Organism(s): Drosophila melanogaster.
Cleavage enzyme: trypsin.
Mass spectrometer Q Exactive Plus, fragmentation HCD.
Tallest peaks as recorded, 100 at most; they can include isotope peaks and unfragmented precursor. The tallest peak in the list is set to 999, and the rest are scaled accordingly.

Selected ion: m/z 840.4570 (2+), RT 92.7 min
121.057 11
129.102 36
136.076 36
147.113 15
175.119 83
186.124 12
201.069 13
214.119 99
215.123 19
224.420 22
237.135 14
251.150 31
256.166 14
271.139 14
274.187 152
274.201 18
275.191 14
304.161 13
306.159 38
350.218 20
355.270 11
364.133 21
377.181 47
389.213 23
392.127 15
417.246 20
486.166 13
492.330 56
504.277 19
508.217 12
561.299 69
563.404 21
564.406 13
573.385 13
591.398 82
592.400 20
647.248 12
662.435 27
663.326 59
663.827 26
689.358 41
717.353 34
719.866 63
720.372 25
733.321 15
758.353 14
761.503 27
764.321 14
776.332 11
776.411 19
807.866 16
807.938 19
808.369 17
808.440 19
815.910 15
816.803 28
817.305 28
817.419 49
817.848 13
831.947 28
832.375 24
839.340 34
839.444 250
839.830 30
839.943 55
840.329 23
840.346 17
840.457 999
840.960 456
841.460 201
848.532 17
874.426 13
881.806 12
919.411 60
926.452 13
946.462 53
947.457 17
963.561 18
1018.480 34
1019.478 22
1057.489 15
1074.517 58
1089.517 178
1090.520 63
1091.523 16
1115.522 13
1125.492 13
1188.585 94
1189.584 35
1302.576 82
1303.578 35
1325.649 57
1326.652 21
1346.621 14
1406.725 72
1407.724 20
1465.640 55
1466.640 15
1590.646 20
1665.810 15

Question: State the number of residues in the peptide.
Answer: Residue count: 15.

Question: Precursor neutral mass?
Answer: Taking the proton mass 1.00728 off the m/z and then multiplying by 2 gives 1678.899 Da.

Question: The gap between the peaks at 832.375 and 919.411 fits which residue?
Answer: Peak-to-peak difference 87.036; matches serine (S), residue mass 87.032.

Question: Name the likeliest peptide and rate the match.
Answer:
#1 KLLHVAVSDVNDDVR	0.99

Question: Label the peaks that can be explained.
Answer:
y1	175.119
int(HV)	237.135
int(LH)	251.150
y2	274.187
y2 iso1	275.191
int(LHV)	350.218
b3	355.270
y3	389.213
b4	492.330
a5	563.404
a5 iso1	564.406
b5-H2O	573.385
b5	591.398
b5 iso1	592.400
b6	662.435
y12++	663.326
y12++ iso1	663.827
y6	717.353
y13++	719.866
y13++ iso1	720.372
b7	761.503
y14++	776.411
precursor-NH3++	831.947
y7	832.375
precursor++	840.457
precursor++ iso1	840.960
precursor++ iso2	841.460
b8	848.532
y8	919.411
b9	963.561
y9	1018.480
y9 iso1	1019.478
y10	1089.517
y10 iso1	1090.520
y10 iso2	1091.523
y11	1188.585
y11 iso1	1189.584
y12	1325.649
y12 iso1	1326.652
b13	1406.725
b13 iso1	1407.724
Likely interfering peptide: VNYC[Nethylmaleimide]QEQQGSLER [z=2] - b2 214.119, y2 304.161, b3 377.181, y3 417.246, y4 504.277, y5 561.299, y6 689.358, y7 817.419, y8 946.462, y9 1074.517, y10 1302.576, y11 1465.640